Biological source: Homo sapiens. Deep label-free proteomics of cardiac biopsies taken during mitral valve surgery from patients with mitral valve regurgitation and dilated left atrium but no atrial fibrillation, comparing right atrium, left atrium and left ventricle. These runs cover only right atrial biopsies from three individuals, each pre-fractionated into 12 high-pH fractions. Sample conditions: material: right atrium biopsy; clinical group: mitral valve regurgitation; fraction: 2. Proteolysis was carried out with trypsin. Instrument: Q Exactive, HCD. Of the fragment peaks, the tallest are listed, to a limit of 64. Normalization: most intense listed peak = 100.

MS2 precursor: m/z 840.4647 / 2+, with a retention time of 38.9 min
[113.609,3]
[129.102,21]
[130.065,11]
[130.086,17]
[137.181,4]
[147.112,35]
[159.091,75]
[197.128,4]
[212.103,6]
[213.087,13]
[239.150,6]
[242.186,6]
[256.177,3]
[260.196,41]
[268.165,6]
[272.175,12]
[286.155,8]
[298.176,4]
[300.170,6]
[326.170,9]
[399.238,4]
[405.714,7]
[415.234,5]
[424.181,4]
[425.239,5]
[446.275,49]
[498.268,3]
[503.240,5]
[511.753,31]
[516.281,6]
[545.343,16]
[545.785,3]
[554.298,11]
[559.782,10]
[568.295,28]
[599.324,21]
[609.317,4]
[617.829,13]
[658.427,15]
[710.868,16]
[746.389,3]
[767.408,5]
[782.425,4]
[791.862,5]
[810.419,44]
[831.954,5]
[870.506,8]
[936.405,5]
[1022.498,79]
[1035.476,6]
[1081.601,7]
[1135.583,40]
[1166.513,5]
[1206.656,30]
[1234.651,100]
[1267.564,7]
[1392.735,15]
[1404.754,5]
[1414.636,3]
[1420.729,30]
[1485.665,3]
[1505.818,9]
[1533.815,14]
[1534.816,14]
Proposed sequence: VRATGNPNPDIVWLK (confidence 99%)
Chemical formula: C76H122N22O21; Error: -0.4 ppm; Backbone bonds with an ion: 8 of 14; Protein's organism: Homo sapiens
Annotation:
[113.609,3] <n/a>
[129.102,21] <y1-18>
[130.065,11] <n/a>
[130.086,17] <y1-17>
[137.181,4] <n/a>
[147.112,35] <y1>
[159.091,75] <immonium W>
[197.128,4] <n/a>
[212.103,6] <internal NP>
[213.087,13] <internal PD>
[239.150,6] <b2-17>
[242.186,6] <y2-18>
[256.177,3] <b2>
[260.196,41] <y2>
[268.165,6] <n/a>
[272.175,12] <internal WL-28>
[286.155,8] <internal VW>
[298.176,4] <n/a>
[300.170,6] <internal WL>
[326.170,9] <internal PDI>
[399.238,4] <internal IVW>
[405.714,7] <b8^2>
[415.234,5] <n/a>
[424.181,4] <internal PNPD>
[425.239,5] <internal PDIV>
[446.275,49] <y3>
[498.268,3] <n/a>
[503.240,5] <b10-17^2>
[511.753,31] <b10^2>
[516.281,6] <n/a>
[545.343,16] <y4>
[545.785,3] <n/a>
[554.298,11] <n/a>
[559.782,10] <b11-17^2>
[568.295,28] <b11^2>
[599.324,21] <b6>
[609.317,4] <b12-17^2>
[617.829,13] <b12^2>
[658.427,15] <y5>
[710.868,16] <b13^2>
[746.389,3] <n/a>
[767.408,5] <b14^2>
[782.425,4] <a8>
[791.862,5] <n/a>
[810.419,44] <b8>
[831.954,5] <prec-17^2>
[870.506,8] <y7>
[936.405,5] <n/a>
[1022.498,79] <b10>
[1035.476,6] <n/a>
[1081.601,7] <y9>
[1135.583,40] <b11>
[1166.513,5] <n/a>
[1206.656,30] <a12>
[1234.651,100] <b12>
[1267.564,7] <n/a>
[1392.735,15] <a13>
[1404.754,5] <n/a>
[1414.636,3] <n/a>
[1420.729,30] <b13>
[1485.665,3] <n/a>
[1505.818,9] <a14>
[1533.815,14] <b14>
[1534.816,14] <b14 M+1>